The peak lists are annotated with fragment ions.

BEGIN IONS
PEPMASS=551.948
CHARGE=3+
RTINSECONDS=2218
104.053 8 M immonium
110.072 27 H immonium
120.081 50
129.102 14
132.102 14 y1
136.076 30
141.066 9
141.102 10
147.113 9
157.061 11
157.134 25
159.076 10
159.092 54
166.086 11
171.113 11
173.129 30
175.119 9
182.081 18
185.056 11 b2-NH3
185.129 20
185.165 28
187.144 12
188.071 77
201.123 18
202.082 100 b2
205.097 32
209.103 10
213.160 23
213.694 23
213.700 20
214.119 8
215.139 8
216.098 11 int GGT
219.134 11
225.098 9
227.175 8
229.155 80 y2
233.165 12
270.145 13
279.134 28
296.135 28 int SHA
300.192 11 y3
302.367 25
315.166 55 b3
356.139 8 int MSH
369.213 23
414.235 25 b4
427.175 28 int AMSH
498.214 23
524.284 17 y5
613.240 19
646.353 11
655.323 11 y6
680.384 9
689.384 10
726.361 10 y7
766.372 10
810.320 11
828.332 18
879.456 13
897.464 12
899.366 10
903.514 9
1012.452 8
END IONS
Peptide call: SNLVLAGGTDAMSHAPL - firm
Elemental formula: C70H116N20O24S; Neutral mass: 1652.822 Da; Cleavage: one end was not made by the enzyme; Order taken from the database: S1-N2, L5-D10, S13-H14

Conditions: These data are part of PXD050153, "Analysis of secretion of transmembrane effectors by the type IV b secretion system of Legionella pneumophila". In terms of species, the sample is from Legionella pneumophila. The digest was prepared with trypsin. Fragmentation: HCD; instrument: Q Exactive.